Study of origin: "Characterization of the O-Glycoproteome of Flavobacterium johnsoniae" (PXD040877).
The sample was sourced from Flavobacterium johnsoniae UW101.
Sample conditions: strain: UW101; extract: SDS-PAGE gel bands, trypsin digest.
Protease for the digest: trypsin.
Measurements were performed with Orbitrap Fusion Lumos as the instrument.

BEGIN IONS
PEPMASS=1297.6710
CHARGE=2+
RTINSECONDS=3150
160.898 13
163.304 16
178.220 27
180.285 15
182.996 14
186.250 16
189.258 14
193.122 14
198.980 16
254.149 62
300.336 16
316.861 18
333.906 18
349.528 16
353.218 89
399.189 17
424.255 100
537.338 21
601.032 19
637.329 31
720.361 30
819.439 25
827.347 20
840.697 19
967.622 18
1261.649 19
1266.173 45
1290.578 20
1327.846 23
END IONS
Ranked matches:
  (+26)-INVALSESTSKLDEVVVM(ox)GFASQK, 0.40
  something unlisted, 0.60
Neutral mass: 2593.327 Da
Matched peaks:
| m/z | ion |
|---|---|
| 254.149 | b2 |
| 353.218 | b3 |
| 424.255 | b4 |
| 537.338 | b5 |
| 637.329 | y6 |
| 720.361 | y7-64 |
| 819.439 | y8-64 |